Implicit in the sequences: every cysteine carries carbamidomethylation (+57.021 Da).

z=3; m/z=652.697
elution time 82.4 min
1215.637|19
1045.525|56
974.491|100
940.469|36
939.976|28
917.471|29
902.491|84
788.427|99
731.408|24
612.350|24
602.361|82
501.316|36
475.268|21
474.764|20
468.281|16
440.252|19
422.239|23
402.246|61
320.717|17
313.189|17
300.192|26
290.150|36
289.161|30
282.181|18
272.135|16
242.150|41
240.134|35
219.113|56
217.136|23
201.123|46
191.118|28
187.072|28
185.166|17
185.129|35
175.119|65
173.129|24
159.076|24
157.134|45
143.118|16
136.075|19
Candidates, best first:
  ASVSLVIAGLAGEGETVINR (almost certain)
PTMs: none
Formula: C84H146N24O29
Calculated mass: 1955.0688 Da
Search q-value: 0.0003
Ions assigned: 175.119: y1 +R, 289.161: y2 +N, 402.246: y3 +I, 501.316: y4 +V, 602.361: y5 +T, 731.408: y6 +E, 788.427: y7 +G, 917.471: y8 +E, 974.491: y9 +G, 1045.525: y10 +A, 1215.637: y12 +GL, 159.076: b2 +AS, 272.135: y2-NH3, 240.134: b3-H2O, 440.252: b5-H2O, 157.134: internal-IA-CO, 173.129: internal-SL-CO, 185.129: internal-IA, 187.072: internal-GE, 201.123: internal-SL, 242.150: internal-IAG, 282.181: internal-VSL-H2O, 300.192: internal-VSL, 313.189: internal-AGLA

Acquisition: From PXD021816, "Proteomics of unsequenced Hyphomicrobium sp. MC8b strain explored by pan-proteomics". Origin (species): Hyphomicrobium sp. MC8b. Sample conditions: strain: MC8b; material: cells; medium: mineral minimal medium; time: exponential phase; genome: PRJEB40967. Proteins were proteolysed with trypsin. Instrument = Q Exactive HF.